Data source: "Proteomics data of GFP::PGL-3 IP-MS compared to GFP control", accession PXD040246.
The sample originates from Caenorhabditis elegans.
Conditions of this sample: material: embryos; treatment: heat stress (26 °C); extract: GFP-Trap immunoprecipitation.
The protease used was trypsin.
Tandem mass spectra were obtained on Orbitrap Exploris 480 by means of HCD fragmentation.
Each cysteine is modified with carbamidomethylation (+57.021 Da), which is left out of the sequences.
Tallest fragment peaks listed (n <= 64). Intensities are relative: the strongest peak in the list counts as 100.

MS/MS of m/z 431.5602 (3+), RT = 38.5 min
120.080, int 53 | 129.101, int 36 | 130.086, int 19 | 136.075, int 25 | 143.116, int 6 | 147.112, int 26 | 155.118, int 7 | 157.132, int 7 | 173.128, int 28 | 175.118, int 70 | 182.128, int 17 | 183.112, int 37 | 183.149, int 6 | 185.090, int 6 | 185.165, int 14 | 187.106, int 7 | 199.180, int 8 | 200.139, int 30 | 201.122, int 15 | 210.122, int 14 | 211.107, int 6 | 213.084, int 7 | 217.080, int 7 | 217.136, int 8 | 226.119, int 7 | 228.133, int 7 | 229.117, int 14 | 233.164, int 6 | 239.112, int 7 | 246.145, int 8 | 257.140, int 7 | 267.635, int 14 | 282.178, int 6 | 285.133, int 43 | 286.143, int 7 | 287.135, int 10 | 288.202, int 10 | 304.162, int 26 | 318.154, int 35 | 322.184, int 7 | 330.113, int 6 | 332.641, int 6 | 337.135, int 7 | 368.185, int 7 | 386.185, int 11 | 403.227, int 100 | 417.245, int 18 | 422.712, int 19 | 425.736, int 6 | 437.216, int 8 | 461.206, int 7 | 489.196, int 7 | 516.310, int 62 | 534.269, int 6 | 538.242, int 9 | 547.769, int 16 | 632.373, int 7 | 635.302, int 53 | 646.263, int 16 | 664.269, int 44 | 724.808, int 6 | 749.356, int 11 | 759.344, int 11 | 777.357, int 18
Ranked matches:
#1 FHTYDILVER (0.99)
Modifications: none; Chemical formula: C60H89N15O17; Error: +2.1 ppm; Backbone bonds with an ion: 7 of 9; Protein's organism: Caenorhabditis elegans; Neutral mass: 1291.659 Da
Peak annotations:
120.080, int 53 (immonium F) | 129.101, int 36 (?) | 130.086, int 19 (?) | 136.075, int 25 (immonium Y) | 143.116, int 6 (?) | 147.112, int 26 (?) | 155.118, int 7 (?) | 157.132, int 7 (?) | 173.128, int 28 (?) | 175.118, int 70 (y1) | 182.128, int 17 (?) | 183.112, int 37 (?) | 183.149, int 6 (?) | 185.090, int 6 (?) | 185.165, int 14 (?) | 187.106, int 7 (?) | 199.180, int 8 (?) | 200.139, int 30 (?) | 201.122, int 15 (internal DI-CO) | 210.122, int 14 (?) | 211.107, int 6 (?) | 213.084, int 7 (?) | 217.080, int 7 (?) | 217.136, int 8 (?) | 226.119, int 7 (?) | 228.133, int 7 (?) | 229.117, int 14 (internal DI) | 233.164, int 6 (?) | 239.112, int 7 (internal HT) | 246.145, int 8 (?) | 257.140, int 7 (a2) | 267.635, int 14 (?) | 282.178, int 6 (?) | 285.133, int 43 (b2) | 286.143, int 7 (?) | 287.135, int 10 (y2-NH3) | 288.202, int 10 (?) | 304.162, int 26 (y2) | 318.154, int 35 (?) | 322.184, int 7 (?) | 330.113, int 6 (?) | 332.641, int 6 (b5²⁺) | 337.135, int 7 (?) | 368.185, int 7 (?) | 386.185, int 11 (b3) | 403.227, int 100 (y3) | 417.245, int 18 (?) | 422.712, int 19 (?) | 425.736, int 6 (?) | 437.216, int 8 (?) | 461.206, int 7 (?) | 489.196, int 7 (?) | 516.310, int 62 (y4) | 534.269, int 6 (?) | 538.242, int 9 (?) | 547.769, int 16 (?) | 632.373, int 7 (?) | 635.302, int 53 (?) | 646.263, int 16 (b5-H2O) | 664.269, int 44 (b5) | 724.808, int 6 (?) | 749.356, int 11 (a6) | 759.344, int 11 (b6-H2O) | 777.357, int 18 (b6)